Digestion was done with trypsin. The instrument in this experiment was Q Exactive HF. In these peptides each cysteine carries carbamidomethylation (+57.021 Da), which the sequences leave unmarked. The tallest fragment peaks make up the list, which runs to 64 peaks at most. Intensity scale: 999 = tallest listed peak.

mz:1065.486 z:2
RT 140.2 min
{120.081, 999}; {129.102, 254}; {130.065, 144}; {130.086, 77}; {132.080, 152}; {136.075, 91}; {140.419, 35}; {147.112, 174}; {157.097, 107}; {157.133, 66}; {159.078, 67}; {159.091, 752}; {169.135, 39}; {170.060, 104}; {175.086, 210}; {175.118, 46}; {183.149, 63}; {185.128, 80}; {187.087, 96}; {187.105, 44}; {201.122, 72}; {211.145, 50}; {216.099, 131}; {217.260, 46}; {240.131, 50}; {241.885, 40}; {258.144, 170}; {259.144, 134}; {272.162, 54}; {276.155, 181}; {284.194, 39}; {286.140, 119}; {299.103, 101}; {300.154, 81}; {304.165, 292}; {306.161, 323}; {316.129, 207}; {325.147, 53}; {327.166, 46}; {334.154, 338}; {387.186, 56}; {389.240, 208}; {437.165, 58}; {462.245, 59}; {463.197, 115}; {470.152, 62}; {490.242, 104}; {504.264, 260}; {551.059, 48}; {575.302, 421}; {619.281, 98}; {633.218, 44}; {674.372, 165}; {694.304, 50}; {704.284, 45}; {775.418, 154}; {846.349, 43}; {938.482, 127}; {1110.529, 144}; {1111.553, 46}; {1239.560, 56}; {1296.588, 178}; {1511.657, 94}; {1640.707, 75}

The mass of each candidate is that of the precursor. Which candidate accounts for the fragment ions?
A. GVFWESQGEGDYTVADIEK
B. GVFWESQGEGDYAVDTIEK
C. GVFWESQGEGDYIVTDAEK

GVFWESQGEGDYTVADIEK, candidate A.

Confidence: near certain
Fragment annotation: F immonium at 120.081, W immonium at 159.091, y5 at 575.302, int. FW at 334.154, int. FW-CO at 306.161, b3 at 304.165, y4 at 504.264, a2 at 129.102, y3 at 389.240, int. WE at 316.129, y2 at 276.155, y12 at 1296.588, y1 at 147.112, y2-H2O at 258.144, y6 at 674.372, y7 at 775.418, y10 at 1110.529, int. SQ at 216.099, y8 at 938.482, int. VAD at 286.140, int. FWE at 463.197, b2 at 157.097, b4 at 490.242, b5 at 619.281, Y immonium at 136.075, int. ADI at 300.154, y1-NH3 at 130.086, y15 at 1640.707, int. TV at 201.122, int. GDYT at 437.165, y11 at 1239.560, int. TVAD at 387.186, int. TVA at 272.162